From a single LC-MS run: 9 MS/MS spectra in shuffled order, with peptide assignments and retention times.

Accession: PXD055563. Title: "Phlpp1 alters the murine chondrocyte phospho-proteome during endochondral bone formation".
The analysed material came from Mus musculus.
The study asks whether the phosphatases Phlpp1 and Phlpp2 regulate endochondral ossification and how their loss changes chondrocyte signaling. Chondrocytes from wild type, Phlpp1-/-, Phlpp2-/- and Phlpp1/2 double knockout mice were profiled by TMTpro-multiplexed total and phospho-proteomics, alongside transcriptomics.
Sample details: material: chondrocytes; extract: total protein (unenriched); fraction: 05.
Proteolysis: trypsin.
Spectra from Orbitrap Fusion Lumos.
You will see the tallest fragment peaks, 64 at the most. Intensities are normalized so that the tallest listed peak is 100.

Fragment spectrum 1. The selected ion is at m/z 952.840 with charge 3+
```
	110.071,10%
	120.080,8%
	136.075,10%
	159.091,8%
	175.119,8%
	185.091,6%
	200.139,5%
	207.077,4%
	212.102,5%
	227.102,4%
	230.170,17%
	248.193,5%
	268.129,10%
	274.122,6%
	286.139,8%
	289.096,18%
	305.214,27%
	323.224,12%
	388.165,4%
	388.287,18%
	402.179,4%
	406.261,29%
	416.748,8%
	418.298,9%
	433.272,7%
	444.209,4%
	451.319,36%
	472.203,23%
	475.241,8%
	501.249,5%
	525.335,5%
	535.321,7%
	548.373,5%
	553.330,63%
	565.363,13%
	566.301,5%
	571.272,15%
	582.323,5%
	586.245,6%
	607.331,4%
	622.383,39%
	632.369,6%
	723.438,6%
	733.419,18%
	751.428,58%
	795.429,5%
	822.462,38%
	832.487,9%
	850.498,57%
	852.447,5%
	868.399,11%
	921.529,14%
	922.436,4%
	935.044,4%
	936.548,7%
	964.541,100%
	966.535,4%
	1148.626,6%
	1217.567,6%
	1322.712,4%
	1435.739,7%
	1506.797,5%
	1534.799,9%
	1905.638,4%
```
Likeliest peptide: (+304.21)-TFPTVNPSTGEVIC(+57.02)QVAEGNK(+304.21)
Confidence: high, 99%
Ions assigned: F immonium 120.080 | int(PS) 185.091 | int(NP) 212.102 | int(PST-H2O) 268.129 | int(IC(+57.02)) 274.122 | int(PST) 286.139 | int(C(+57.02)Q) 289.096 | tag ion 305.214 | int(C(+57.02)QV) 388.165 | int(IC(+57.02)Q) 402.179 | b1 406.261 | y1 451.319 | int(PSTGE) 472.203 | int(VIC(+57.02)Q) 501.249 | a2 525.335 | b2-H2O 535.321 | b2 553.330 | y2 565.363 | int(PSTGEV) 571.272 | y3 622.383 | b3-H2O 632.369 | a4 723.438 | b4-H2O 733.419 | b4 751.428 | y5 822.462 | b5-H2O 832.487 | b5 850.498 | y6 921.529 | a6 936.548 | b6 964.541 | b8 1148.626 | y9 1322.712 | b11 1435.739 | b12 1534.799
RT: 99.5 min

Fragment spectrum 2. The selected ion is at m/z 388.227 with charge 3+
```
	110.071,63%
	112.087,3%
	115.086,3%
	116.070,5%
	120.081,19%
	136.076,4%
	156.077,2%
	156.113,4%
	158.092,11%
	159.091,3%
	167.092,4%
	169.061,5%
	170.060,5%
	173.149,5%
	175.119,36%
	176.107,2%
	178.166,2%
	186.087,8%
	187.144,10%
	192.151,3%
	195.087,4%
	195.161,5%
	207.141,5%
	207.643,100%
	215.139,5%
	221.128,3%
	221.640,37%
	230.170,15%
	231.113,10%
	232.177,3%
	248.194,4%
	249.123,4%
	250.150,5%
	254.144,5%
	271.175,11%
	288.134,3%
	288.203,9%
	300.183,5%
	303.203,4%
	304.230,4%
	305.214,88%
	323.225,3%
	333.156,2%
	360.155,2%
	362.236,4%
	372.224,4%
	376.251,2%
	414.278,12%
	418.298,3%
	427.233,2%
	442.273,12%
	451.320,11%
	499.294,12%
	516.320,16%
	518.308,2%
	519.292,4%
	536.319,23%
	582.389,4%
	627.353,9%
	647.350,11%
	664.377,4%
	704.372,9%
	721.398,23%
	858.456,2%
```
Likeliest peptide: (+304.21)-HGQFTLR
Confidence: high, 99%
Ions assigned: H immonium 110.071 | R-NH3 immonium 112.087 | F immonium 120.081 | y1-NH3 158.092 | y1 175.119 | int(GQ) 186.087 | int(TL-CO) 187.144 | int(TL) 215.139 | int(FT-CO) 221.128 | b1²⁺ 221.640 | int(FT-H2O) 231.113 | int(FT) 249.123 | b2²⁺ 250.150 | y2-NH3 271.175 | y2 288.203 | tag ion 305.214 | int(GQF) 333.156 | y3-NH3 372.224 | a1 414.278 | b1 442.273 | b2 499.294 | y4-H2O 518.308 | y4-NH3 519.292 | y4 536.319 | b3 627.353 | y5-NH3 647.350 | y5 664.377 | y6-NH3 704.372 | y6 721.398
RT: 45.2 min

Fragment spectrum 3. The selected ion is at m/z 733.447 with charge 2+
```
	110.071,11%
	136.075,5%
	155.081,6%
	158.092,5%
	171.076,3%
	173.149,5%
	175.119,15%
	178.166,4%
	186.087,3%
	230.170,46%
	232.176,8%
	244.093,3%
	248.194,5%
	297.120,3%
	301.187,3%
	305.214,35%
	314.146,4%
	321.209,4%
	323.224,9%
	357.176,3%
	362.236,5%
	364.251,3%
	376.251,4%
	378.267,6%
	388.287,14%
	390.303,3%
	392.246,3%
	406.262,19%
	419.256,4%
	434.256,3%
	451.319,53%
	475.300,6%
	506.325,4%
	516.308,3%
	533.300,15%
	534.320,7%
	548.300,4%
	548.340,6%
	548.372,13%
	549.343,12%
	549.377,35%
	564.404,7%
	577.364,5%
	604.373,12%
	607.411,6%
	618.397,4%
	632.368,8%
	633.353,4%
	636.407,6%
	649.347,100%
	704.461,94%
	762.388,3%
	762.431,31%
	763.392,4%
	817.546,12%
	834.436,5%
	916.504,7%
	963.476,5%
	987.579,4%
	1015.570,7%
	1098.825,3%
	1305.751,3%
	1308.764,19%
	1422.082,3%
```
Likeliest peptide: (+304.21)-TQDLPGVK(+304.21)
Confidence: high, 99%
Ions assigned: int(PG) 155.081 | int(QD) 244.093 | tag ion 305.214 | int(QDL) 357.176 | a1 378.267 | b1 406.262 | y1 451.319 | a2 506.325 | b2-H2O 516.308 | b2 534.320 | y3 607.411 | b3 649.347 | y4 704.461 | b4 762.431 | y5 817.546 | b6 916.504 | a7 987.579 | b7 1015.570
RT: 66.6 min

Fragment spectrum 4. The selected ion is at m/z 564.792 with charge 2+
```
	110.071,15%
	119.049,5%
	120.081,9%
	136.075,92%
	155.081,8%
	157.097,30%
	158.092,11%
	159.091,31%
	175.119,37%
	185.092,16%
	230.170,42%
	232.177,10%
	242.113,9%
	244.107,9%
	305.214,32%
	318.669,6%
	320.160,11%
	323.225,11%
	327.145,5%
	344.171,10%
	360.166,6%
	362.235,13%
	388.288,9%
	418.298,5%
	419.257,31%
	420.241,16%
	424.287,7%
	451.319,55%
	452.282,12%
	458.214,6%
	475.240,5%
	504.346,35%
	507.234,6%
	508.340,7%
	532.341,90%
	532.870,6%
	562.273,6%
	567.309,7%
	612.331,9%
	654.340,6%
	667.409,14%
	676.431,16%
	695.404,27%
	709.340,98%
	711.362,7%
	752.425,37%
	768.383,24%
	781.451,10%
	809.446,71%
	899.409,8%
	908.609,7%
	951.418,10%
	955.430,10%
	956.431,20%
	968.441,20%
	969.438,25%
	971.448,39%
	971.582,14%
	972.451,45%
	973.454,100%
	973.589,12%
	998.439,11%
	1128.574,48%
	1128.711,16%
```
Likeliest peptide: (+304.21)-DFSGGWR
Confidence: high, 99%
Ions assigned: F immonium 120.081 | y1-NH3 158.092 | W immonium 159.091 | y1 175.119 | tag ion 305.214 | y2-NH3 344.171 | b1 420.241 | y4-NH3 458.214 | y4 475.240 | y5 562.273 | b2 567.309 | b3 654.340 | y6 709.340 | b4 711.362 | b5 768.383 | prec 1128.574
RT: 64.0 min

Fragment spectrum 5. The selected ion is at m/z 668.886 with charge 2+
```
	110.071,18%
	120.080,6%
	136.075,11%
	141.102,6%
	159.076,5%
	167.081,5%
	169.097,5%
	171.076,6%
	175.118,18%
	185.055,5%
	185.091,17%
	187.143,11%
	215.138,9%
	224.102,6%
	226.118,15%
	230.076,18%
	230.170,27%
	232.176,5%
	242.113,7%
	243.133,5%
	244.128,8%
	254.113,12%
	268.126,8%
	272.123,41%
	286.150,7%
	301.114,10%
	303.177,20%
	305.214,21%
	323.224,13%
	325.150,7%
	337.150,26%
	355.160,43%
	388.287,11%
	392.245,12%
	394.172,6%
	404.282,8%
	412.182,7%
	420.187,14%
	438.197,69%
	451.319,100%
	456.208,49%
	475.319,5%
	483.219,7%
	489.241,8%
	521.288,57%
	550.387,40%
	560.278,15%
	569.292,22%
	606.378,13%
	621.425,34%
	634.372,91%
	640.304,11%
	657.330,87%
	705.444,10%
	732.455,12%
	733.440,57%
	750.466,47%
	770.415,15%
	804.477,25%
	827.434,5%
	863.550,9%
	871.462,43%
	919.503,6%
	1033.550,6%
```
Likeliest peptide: (+42.01)-AGTTTIEAVK(+304.21)
Confidence: high, 99%
Ions assigned: b2 171.076 | a3 244.128 | b3-H2O 254.113 | b3 272.123 | tag ion 305.214 | b4-H2O 355.160 | y1 451.319 | b5-H2O 456.208 | y2 550.387 | b6-H2O 569.292 | y3 621.425 | y4-H2O 732.455 | y4-NH3 733.440 | y4 750.466 | y5 863.550
RT: 74.0 min

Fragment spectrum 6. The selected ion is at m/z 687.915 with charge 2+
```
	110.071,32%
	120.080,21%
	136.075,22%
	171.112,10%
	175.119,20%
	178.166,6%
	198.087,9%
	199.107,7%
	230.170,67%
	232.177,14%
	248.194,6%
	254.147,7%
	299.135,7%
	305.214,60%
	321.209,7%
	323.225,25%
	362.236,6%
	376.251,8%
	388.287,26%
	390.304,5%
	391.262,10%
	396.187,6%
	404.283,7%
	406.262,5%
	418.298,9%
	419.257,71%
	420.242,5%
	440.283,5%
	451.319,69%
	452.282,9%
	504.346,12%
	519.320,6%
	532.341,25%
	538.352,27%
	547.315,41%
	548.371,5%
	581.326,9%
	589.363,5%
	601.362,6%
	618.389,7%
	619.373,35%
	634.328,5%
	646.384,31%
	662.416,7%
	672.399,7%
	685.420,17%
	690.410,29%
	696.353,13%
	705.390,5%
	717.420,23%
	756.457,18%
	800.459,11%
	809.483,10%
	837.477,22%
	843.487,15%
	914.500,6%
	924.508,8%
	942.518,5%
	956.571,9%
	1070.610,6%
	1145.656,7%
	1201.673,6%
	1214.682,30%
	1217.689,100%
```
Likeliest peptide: (+304.21)-NLSAFSK(+304.21)
Confidence: high, 99%
Ions assigned: F immonium 120.080 | tag ion 305.214 | a1 391.262 | b1 419.257 | y1 451.319 | a2 504.346 | b2 532.341 | y2 538.352 | b3-H2O 601.362 | b3 619.373 | a4 662.416 | b4-H2O 672.399 | y3 685.420 | b4 690.410 | y4 756.457 | a5 809.483 | b5 837.477 | y5 843.487 | b6 924.508 | y6 956.571
RT: 74.0 min

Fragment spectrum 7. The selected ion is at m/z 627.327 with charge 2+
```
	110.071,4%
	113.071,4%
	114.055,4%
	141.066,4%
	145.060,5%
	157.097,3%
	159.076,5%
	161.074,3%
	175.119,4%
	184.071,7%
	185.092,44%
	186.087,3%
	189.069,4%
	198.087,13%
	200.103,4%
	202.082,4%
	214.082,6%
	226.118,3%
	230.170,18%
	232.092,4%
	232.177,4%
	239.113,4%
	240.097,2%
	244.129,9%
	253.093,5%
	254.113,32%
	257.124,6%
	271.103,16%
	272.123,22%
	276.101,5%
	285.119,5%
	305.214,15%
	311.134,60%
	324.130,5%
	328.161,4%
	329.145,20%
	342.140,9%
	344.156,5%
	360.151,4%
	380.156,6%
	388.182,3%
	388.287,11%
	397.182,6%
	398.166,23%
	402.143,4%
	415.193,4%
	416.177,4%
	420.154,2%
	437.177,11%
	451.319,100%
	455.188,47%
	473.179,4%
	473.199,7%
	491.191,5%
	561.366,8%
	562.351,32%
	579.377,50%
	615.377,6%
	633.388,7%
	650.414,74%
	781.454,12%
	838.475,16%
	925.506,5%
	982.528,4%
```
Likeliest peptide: (+42.01)-AASGSGMAQK(+304.21)
Confidence: high, 99%
Ions assigned: b1 114.055 | int(AS-H2O) 141.066 | int(SG) 145.060 | a2 157.097 | int(AS) 159.076 | int(GM-CO) 161.074 | int(GSG-H2O) 184.071 | b2 185.092 | int(GM) 189.069 | int(AQ) 200.103 | int(GSG) 202.082 | int(SGS-H2O) 214.082 | int(SGS) 232.092 | a3 244.129 | b3-H2O 254.113 | b3 272.123 | int(SGM) 276.101 | tag ion 305.214 | b4-H2O 311.134 | b4 329.145 | a5 388.182 | b5-H2O 398.166 | b5 416.177 | y1 451.319 | b6-H2O 455.188 | b6 473.199 | y2-H2O 561.366 | y2-NH3 562.351 | y2 579.377 | y3-NH3 633.388 | y3 650.414 | y4 781.454 | y5 838.475 | y6 925.506 | y7 982.528
RT: 42.6 min

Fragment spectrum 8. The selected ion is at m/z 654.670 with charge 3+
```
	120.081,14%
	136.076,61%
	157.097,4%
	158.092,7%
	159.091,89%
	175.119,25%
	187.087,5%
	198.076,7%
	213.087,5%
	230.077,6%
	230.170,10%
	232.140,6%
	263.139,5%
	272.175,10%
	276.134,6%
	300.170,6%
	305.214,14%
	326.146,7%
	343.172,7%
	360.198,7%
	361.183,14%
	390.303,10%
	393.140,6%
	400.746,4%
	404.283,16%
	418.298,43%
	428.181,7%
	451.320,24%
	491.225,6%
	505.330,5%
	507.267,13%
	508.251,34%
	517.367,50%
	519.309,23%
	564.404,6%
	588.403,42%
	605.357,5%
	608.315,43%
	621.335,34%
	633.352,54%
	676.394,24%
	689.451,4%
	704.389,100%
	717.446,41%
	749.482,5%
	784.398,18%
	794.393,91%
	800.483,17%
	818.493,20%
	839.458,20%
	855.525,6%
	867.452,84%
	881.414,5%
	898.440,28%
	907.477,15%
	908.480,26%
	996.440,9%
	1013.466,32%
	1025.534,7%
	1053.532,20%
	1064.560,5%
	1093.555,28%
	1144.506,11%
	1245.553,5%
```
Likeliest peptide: (+304.21)-IVAETMDNYLFGER
Confidence: high, 99%
Ions assigned: F immonium 120.081 | Y immonium 136.076 | y1-NH3 158.092 | y1 175.119 | tag ion 305.214 | y3-H2O 343.172 | y3 361.183 | a1 390.303 | int(DNY) 393.140 | b1 418.298 | y4-NH3 491.225 | y4 508.251 | b2 517.367 | b3 588.403 | y5 621.335 | a4 689.451 | b4 717.446 | y6 784.398 | b5-H2O 800.483 | b5 818.493 | y7-NH3 881.414 | y7 898.440 | y8-NH3 996.440 | y8 1013.466 | b7 1064.560 | y9 1144.506 | y10 1245.553
RT: 113.3 min

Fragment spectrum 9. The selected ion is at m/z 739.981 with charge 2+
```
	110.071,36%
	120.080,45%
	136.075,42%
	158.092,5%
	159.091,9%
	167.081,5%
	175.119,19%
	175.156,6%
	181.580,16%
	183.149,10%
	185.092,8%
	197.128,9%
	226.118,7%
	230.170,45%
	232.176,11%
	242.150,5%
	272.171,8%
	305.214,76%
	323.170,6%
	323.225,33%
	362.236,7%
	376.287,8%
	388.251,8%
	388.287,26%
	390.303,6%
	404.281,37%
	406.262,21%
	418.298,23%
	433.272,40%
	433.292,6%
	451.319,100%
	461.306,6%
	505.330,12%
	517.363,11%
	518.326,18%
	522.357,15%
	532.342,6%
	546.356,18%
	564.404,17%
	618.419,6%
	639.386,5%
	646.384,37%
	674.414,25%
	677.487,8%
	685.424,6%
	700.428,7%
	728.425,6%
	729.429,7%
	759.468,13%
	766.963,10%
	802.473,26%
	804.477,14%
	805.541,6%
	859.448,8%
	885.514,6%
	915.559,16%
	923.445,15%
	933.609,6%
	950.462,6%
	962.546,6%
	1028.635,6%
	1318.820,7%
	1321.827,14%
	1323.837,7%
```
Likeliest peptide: (+304.21)-QLQQLLK(+304.21)
Confidence: high, 99%
Ions assigned: tag ion 305.214 | b1 433.272 | y1 451.319 | b2 546.356 | y2 564.404 | b3 674.414 | y3 677.487 | b4 802.473 | y4 805.541 | b5 915.559 | y5 933.609 | b6 1028.635
RT: 88.8 min